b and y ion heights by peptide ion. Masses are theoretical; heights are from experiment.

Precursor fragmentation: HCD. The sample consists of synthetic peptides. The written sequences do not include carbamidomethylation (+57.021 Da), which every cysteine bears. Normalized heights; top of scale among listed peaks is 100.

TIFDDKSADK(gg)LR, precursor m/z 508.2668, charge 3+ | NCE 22
<pre>
215.139, 12 = b2+
523.783, 4 = y8++
530.341, 1 = y3+
581.297, 6 = y9++
654.831, 100 = y10++
711.373, 2 = y11++
803.437, 1 = y6+
</pre>

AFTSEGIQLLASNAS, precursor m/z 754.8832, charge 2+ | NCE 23
<pre>
106.050, 7 = y1+
177.087, 34 = y2+
219.113, 44 = b2+
291.130, 29 = y3+
320.160, 37 = b3+
378.162, 64 = y4+
407.193, 6 = b4+
449.199, 100 = y5+
536.235, 31 = b5+
562.283, 73 = y6+
675.367, 51 = y7+
706.341, 68 = b7+
803.426, 77 = y8+
834.399, 36 = b8+
916.510, 4 = y9+
947.483, 70 = b9+
973.531, 13 = y10+
1060.567, 72 = b10+
1102.574, 6 = y11+
1131.604, 53 = b11+
1189.606, 9 = y12+
1218.636, 14 = b12+
1290.654, 7 = y13+
1332.679, 7 = b13+
</pre>

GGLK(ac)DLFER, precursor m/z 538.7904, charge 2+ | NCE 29
<pre>
175.119, 13 = y1+
228.134, 14 = b3+
304.162, 12 = y2+
398.240, 12 = b4+
425.227, 34 = y6++
451.230, 26 = y3+
481.769, 20 = y7++
510.280, 3 = y8++
513.267, 5 = b5+
564.314, 28 = y4+
626.351, 3 = b6+
679.341, 100 = y5+
849.446, 59 = y6+
962.531, 1 = y7+
</pre>

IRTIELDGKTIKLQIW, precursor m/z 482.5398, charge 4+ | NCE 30
<pre>
186.124, 17 = b3++
205.097, 94 = y1+
242.666, 2 = b4++
270.192, 12 = b2+
307.187, 14 = b5++
318.181, 19 = y2+
363.729, 2 = b6++
371.240, 27 = b3+
421.243, 4 = b7++
446.240, 2 = y3+
484.324, 62 = b4+
494.640, 7 = b13+++
513.801, 3 = b9++
537.326, 14 = b14+++
543.837, 8 = y9++
564.325, 17 = b10++
575.021, 13 = b15+++
601.351, 22 = y10++
605.356, 2 = y15+++
613.367, 100 = b5+
620.867, 23 = b11++
657.893, 20 = y11++
684.914, 15 = b12++
687.419, 6 = y5+
722.414, 10 = y12++
726.451, 17 = b6+
741.456, 17 = b13++
800.503, 4 = y6+
805.485, 16 = b14++
841.478, 32 = b7+
898.499, 8 = b8+
901.551, 6 = y7+
1026.594, 5 = b9+
</pre>

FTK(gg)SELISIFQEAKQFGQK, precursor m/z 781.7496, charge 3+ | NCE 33
<pre>
147.113, 68 = y1+
249.123, 35 = b2+
275.171, 22 = y2+
332.193, 33 = y3+
354.172, 15 = b5++
403.730, 10 = y7++
468.251, 10 = y8++
479.261, 46 = y4+
491.261, 45 = b3+
532.280, 12 = y9++
605.814, 44 = y10++
607.320, 44 = y5+
662.356, 23 = y11++
705.872, 56 = y12++
735.415, 43 = y6+
762.414, 63 = y13++
806.452, 83 = y7+
818.956, 49 = y14++
820.420, 41 = b6+
883.478, 35 = y15++
926.994, 93 = y16++
933.504, 31 = b7+
935.495, 97 = y8+
1020.536, 36 = b8+
1048.063, 28 = y17++
1063.553, 55 = y9+
1133.620, 14 = b9+
1210.621, 100 = y10+
1323.706, 16 = y11+
1410.738, 62 = y12+
</pre>

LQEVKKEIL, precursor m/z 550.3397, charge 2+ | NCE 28
<pre>
132.102, 10 = y1+
242.150, 79 = b2+
245.186, 15 = y2+
371.193, 21 = b3+
374.229, 2 = y3+
428.250, 19 = b7++
429.768, 6 = y7++
470.261, 5 = b4+
484.792, 100 = b8++
493.798, 61 = y8++
502.324, 13 = y4+
630.419, 22 = y5+
726.451, 6 = b6+
729.487, 25 = y6+
855.493, 27 = b7+
858.529, 87 = y7+
968.578, 10 = b8+
986.588, 8 = y8+
</pre>

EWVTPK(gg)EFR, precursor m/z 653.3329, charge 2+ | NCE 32
<pre>
175.119, 11 = y1+
316.129, 24 = b2+
322.187, 9 = y2+
395.714, 32 = y5++
415.198, 8 = b3+
446.238, 12 = y6++
451.230, 6 = y3+
693.368, 6 = y4+
790.421, 100 = y5+
891.468, 72 = y6+
990.537, 54 = y7+
</pre>

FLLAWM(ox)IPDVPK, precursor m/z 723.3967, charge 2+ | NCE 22
<pre>
244.166, 95 = y2+
261.160, 77 = b2+
343.234, 9 = y3+
374.244, 45 = b3+
445.281, 41 = b4+
501.260, 18 = y8++
536.778, 9 = y9++
555.314, 77 = y5+
593.320, 86 = y10++
631.360, 18 = b5+
649.862, 14 = y11++
668.398, 32 = y6+
778.396, 27 = b6+
815.433, 50 = y7+
891.480, 50 = b7+
1001.512, 100 = y8+
1072.550, 82 = y9+
1185.634, 55 = y10+
1202.628, 68 = b10+
</pre>